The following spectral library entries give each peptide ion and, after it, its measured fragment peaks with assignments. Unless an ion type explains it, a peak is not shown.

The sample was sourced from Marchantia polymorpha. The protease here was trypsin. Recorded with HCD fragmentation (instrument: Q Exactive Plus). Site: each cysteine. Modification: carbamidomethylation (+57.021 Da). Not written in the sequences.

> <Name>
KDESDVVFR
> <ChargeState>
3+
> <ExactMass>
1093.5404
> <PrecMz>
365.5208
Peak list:
(101.107 2) "a1"
(112.087 1) "R-NH3 immonium"
(120.081 100) "F immonium"
(158.092 4) "y1-NH3"
(175.119 24) "y1"
(211.132 4) "y3++"
(219.150 6) "int(VF-CO)"
(226.118 24) "b2-H2O"
(227.102 1) "b2-NH3"
(244.129 6) "b2"
(245.076 1) "int(DE)"
(247.144 2) "int(VF)"
(305.160 7) "y2-NH3"
(322.187 46) "y2"
(332.109 2) "int(DES)"
(355.159 2) "b3-H2O"
(373.172 3) "b3"
(421.254 49) "y3"
(442.195 5) "b4-H2O"
(447.135 1) "int(DESD)"
(460.204 4) "b4"
(520.326 5) "y4"
(557.219 7) "b5-H2O"
(558.206 2) "b5-NH3"
(575.229 30) "b5"
(646.299 3) "a6"
(656.286 2) "b6-H2O"
(674.300 7) "b6"
Probability correct: 99%

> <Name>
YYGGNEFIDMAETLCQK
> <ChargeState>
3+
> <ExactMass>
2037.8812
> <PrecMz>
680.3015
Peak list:
(102.055 17) "E immonium"
(104.053 85) "M immonium"
(120.081 100) "F immonium"
(129.102 7) "y1-H2O"
(130.086 9) "y1-NH3"
(133.043 13) "C(cam) immonium"
(136.076 89) "Y immonium"
(147.113 12) "y1"
(173.092 8) "int(AE-CO)"
(175.090 8) "int(MA-CO)"
(201.086 16) "int(AE)"
(203.084 8) "int(MA)"
(215.138 8) "int(TL)"
(219.079 22) "int(DM-CO)"
(229.093 7) "int(GGN)"
(229.118 24) "int(ID)"
(244.093 7) "int(NE)"
(247.075 17) "int(DM)"
(257.160 12) "y2-H2O"
(258.144 23) "y2-NH3"
(275.171 24) "y2"
(289.096 18) "int(CQ)"
(299.139 55) "a2"
(318.111 9) "int(DMA)"
(327.134 13) "b2"
(358.135 11) "int(GGNE)"
(376.187 8) "int(FID)"
(391.161 7) "int(NEF)"
(418.175 12) "y3-NH3"
(435.202 88) "y3"
(538.192 9) "b5-NH3"
(548.285 47) "y4"
(555.216 8) "b5"
(649.332 74) "y5"
(667.234 20) "b6-NH3"
(684.262 39) "b6"
(760.369 19) "y6-H2O"
(778.376 87) "y6"
(813.311 8) "b7-H2O"
(814.303 25) "b7-NH3"
(849.412 75) "y7"
(927.392 8) "b8-NH3"
(980.451 25) "y8"
(1059.440 45) "b9"
(1077.473 10) "y9-H2O"
(1095.480 52) "y9"
(1208.569 11) "y10"
Probability correct: 99%

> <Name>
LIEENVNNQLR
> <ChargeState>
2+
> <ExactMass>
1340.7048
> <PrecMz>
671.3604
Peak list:
(101.071 7) "Q immonium"
(102.055 9) "E immonium"
(158.092 4) "y1-NH3"
(175.118 26) "y1"
(199.180 100) "a2"
(215.139 8) "int(IE-CO)"
(227.175 42) "b2"
(241.081 8) "int(EE-H2O)"
(243.132 14) "int(IE)"
(259.091 8) "int(EE)"
(288.202 10) "y2"
(356.216 11) "b3"
(372.174 4) "int(IEE)"
(530.300 14) "y4"
(549.764 4) "y9-NH3++"
(627.318 8) "y5-NH3"
(644.347 48) "y5"
(743.414 17) "y6"
(857.455 32) "y7"
(968.491 4) "y8-H2O"
(969.475 5) "y8-NH3"
(986.497 37) "y8"
(1098.509 10) "y9-NH3"
(1115.543 87) "y9"
Probability correct: 99%